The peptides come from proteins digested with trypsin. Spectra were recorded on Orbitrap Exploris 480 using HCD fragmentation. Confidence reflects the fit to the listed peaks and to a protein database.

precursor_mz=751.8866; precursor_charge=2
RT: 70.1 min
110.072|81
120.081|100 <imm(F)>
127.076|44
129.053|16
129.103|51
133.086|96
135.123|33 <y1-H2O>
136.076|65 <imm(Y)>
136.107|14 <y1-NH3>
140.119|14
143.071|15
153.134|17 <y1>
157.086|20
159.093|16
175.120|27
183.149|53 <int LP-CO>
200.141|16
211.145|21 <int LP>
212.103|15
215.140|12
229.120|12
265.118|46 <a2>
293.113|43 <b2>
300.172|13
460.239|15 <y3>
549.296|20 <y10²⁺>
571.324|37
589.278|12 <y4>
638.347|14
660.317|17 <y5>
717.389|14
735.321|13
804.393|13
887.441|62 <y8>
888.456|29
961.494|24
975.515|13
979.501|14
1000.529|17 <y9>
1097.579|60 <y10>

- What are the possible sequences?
  EYLPIGGLAEFC(+57.02)K(+6.02)
Posterior probability: 0.99

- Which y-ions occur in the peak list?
  y1, y3, y4, y5, y8, y9 and y10.

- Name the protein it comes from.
  Aspartate aminotransferase, mitochondrial (Got2, P05202), residues 95 to 107.

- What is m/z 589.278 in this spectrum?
  m/z 589.278 is due to y4, that is, the last 4 residues (EFCK), charge 1+.

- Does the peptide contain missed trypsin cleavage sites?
  No missed sites.